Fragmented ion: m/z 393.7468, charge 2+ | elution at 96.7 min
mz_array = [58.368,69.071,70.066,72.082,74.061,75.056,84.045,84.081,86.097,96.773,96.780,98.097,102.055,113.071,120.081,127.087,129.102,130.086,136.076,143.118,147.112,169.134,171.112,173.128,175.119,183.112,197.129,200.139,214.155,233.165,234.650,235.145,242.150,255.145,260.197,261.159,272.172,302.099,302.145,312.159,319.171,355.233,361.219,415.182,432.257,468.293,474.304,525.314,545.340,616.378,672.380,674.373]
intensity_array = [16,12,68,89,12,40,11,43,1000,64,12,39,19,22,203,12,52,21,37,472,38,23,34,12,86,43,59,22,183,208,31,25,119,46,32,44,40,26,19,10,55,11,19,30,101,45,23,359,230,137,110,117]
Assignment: (cam)-IAILGSR
Estimated probability: 0.85
Could also be: anything else, probability 0.15
Modified residues: carbamidomethylation on the N-terminus
Elemental formula: C34H63N11O10
Explained intensity: 53%
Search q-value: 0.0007
Peak annotations: 175.119 y1, 319.171 y3, 432.257 y4, 545.340 y5, 616.378 y6, 171.112 b1, 242.150 b2, 355.233 b3, 302.145 y3-NH3, 143.118 a1, 214.155 a2, 86.097 immonium L/I

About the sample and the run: Proteins were proteolysed with trypsin. Instrument: Q Exactive, HCD.